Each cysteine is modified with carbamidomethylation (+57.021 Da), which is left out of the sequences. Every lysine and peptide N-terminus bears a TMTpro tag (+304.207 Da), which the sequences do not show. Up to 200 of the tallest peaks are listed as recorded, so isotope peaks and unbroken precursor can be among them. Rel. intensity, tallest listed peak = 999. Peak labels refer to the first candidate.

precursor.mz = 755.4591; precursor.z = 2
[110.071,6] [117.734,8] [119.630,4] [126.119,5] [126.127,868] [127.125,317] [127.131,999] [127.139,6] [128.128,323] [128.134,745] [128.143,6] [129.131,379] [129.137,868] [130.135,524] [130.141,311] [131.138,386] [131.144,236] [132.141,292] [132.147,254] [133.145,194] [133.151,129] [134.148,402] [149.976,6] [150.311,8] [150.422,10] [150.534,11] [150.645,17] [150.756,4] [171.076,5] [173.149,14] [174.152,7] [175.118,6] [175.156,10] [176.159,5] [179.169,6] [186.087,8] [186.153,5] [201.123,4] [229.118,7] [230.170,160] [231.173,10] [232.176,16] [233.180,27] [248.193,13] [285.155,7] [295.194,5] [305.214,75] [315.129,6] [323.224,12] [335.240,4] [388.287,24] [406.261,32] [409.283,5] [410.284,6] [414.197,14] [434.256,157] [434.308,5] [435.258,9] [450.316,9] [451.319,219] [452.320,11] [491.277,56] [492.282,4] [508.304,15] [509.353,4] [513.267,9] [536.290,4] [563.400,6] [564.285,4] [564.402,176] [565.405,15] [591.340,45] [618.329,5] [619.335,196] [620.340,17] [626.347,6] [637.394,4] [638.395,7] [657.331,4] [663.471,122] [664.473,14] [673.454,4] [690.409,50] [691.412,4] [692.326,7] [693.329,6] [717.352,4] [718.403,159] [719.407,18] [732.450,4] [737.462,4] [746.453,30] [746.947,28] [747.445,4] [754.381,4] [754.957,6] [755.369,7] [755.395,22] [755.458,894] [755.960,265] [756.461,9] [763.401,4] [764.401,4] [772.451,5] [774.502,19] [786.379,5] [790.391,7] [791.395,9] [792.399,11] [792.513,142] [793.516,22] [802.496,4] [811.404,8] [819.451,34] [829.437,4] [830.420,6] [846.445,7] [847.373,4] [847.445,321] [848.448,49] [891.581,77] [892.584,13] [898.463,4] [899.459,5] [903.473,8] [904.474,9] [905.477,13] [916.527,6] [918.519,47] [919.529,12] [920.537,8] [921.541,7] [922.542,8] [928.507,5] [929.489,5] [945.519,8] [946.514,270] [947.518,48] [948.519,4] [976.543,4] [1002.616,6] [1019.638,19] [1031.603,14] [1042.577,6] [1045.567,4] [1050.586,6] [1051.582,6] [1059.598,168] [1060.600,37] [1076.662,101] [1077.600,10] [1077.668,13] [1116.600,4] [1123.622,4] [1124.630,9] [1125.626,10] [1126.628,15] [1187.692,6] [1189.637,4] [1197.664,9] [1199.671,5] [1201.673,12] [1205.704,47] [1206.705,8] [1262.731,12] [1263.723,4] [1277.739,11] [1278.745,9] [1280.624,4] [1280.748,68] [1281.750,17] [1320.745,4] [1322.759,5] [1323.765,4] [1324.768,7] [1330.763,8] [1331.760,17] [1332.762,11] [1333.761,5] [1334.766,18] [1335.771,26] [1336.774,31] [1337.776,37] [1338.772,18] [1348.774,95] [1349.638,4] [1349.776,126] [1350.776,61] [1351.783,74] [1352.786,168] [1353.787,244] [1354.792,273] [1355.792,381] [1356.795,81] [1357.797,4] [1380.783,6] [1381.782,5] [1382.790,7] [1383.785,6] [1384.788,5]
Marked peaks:
mz,ion
451.319,y1
564.402,y2
663.471,y3
792.513,y4
891.581,y5
1019.638,y6
1076.662,y7
434.256,b1
491.277,b2
619.335,b3
718.403,b4
847.445,b5
946.514,b6
1059.598,b7
774.502,y4-H2O
1002.616,y6-NH3
829.437,b5-H2O
830.420,b5-NH3
928.507,b6-H2O
929.489,b6-NH3
1042.577,b7-NH3
406.261,a1
591.340,a3
690.409,a4
819.451,a5
918.519,a6
1031.603,a7
746.453,precursor-H2O(2+)
755.458,precursor(2+)
186.087,int. GQ
201.123,int. VE-CO
229.118,int. VE
285.155,int. GQV
414.197,int. GQVE
305.214,tag ion
126.119,reporter
126.127,reporter
127.125,reporter
127.131,reporter
127.139,reporter
128.128,reporter
128.134,reporter
128.143,reporter
129.131,reporter
129.137,reporter
130.135,reporter
130.141,reporter
131.138,reporter
131.144,reporter
132.141,reporter
132.147,reporter
133.145,reporter
133.151,reporter
134.148,reporter
435.258,b1+i
452.320,y1+i
492.282,b2+i
565.405,y2+i
620.340,b3+i
664.473,y3+i
691.412,a4+i
719.407,b4+i
755.960,precursor(2+)+i
756.461,precursor(2+)+2i
793.516,y4+i
848.448,b5+i
892.584,y5+i
919.529,a6+i
920.537,a6+2i
921.541,a6+3i
947.518,b6+i
948.519,b6+2i
1060.600,b7+i
1077.668,y7+i
Matches:
1. EGQVEVLK | 0.99
PTMs: only the fixed ones; Chemical formula: C55[13C]14H118N12[15N]4O20; Precursor mass error: -1.5 ppm; Explained intensity: 80%; Backbone bonds with an ion: 7 of 7; Protein match: Caveolae-associated protein 1 (CAVIN1, Q6NZI2); Residues: 330-337; Protein's organism: Homo sapiens; Residues whose order the peaks leave open: none

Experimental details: The sample was prepared from Homo sapiens. Enzyme: trypsin. Data were collected with HCD fragmentation on Orbitrap Exploris 480.